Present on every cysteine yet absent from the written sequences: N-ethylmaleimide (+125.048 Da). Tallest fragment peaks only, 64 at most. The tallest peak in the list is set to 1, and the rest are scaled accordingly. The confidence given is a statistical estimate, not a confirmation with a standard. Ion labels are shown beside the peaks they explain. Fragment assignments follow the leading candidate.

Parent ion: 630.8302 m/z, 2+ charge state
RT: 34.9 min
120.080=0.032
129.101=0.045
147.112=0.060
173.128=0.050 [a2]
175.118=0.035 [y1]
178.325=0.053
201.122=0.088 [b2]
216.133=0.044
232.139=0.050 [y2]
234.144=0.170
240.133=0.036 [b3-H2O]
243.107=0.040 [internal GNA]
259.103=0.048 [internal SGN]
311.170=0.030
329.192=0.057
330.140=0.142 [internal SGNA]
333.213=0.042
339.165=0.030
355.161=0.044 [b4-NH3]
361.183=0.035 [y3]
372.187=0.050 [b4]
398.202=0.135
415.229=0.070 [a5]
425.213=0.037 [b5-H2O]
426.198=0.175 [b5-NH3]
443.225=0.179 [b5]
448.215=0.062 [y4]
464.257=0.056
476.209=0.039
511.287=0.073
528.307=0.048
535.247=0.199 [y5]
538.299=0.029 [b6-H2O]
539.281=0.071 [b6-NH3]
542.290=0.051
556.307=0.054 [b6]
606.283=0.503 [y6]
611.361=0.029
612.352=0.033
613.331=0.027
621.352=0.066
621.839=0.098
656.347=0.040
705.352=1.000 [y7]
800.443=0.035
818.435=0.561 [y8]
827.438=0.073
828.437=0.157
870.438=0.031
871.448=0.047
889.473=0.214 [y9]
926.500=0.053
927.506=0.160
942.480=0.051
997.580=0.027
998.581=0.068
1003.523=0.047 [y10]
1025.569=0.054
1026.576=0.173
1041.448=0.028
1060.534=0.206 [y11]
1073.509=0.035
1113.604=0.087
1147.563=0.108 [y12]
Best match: LSGNAIVASSEGR
Reliability: confident
Modified residues: none; Molecular formula: C51H89N17O20; Monoisotopic mass: 1259.6470 Da; Precursor mass error: -0.9 ppm; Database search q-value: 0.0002; Protein match: PAN2-PAN3 deadenylation complex catalytic subunit PAN2 (FGENESH: predicted gene_1.187, A0A0K3CB17); Protein's organism: Rhodotorula toruloides

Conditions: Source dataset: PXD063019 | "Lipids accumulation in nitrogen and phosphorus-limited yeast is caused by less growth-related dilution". Species in the dataset: Yarrowia lipolytica and Rhodotorula toruloides. Conditions of this sample: strain: IFO0880; material: cells; method: label-free data-dependent acquisition, Orbitrap Fusion Lumos. Protease for the digest: trypsin. Peptide fragmentation: HCD.